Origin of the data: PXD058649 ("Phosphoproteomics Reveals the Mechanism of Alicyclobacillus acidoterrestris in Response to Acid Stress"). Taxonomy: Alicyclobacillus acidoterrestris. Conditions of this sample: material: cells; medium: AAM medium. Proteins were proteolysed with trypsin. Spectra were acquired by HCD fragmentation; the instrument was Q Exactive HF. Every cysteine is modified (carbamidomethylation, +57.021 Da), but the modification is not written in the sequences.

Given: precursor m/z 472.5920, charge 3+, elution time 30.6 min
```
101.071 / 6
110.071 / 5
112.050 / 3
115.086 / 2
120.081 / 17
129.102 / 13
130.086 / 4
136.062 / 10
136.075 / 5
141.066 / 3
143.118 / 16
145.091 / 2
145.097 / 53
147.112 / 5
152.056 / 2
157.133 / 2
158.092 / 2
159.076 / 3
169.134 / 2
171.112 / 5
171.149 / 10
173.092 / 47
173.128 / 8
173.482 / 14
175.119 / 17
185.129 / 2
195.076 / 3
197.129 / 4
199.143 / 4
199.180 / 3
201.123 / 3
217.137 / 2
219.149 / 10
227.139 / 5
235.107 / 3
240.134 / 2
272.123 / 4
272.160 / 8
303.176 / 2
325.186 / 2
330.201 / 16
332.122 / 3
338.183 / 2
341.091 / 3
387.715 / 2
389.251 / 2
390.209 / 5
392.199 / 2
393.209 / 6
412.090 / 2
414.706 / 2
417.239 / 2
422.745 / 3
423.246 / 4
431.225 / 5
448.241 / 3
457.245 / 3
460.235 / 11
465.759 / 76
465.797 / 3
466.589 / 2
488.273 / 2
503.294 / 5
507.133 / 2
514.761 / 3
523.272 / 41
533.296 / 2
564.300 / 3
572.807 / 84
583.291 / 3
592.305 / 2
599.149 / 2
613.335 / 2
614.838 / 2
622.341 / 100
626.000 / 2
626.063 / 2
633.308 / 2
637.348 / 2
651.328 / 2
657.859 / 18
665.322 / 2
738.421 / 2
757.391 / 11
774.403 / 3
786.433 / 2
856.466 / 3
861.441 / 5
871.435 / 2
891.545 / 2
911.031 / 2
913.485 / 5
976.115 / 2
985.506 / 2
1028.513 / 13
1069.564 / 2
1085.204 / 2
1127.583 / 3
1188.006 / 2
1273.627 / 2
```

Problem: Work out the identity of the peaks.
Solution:
143.118 → internal AV-CO
145.097 → a2
158.092 → y1-NH3
171.112 → internal AV
171.149 → internal VV-CO
173.092 → b2
173.128 → internal LS-CO
175.119 → y1
199.143 → internal VV
201.123 → internal LS
272.123 → internal VDG
272.160 → b3
303.176 → y3
330.201 → y6^2
387.715 → y7^2
390.209 → y4
457.245 → b9^2
465.759 → y9^2
466.589 → precursor-H2O^3
503.294 → y5
514.761 → y10-NH3^2
523.272 → y10^2
572.807 → y11^2
613.335 → y12-H2O^2
622.341 → y12^2
657.859 → y13^2
757.391 → y7-NH3
856.466 → y8-NH3
1028.513 → y10-NH3
1127.583 → y11-NH3

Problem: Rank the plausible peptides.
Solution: TAVVDGVDRLSGAR
Confidence: 99%

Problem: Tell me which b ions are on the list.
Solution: b2, b3 and b9.

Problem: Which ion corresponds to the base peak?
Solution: m/z 622.341 is due to y12^2, that is, the last 12 residues (VVDGVDRLSGAR), charge 2+.

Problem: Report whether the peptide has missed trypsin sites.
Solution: The enzyme failed to cut after R9, giving a count of 1.

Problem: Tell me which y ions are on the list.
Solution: y1, y3, y4, y5, y6, y7, y9, y10, y11, y12 and y13.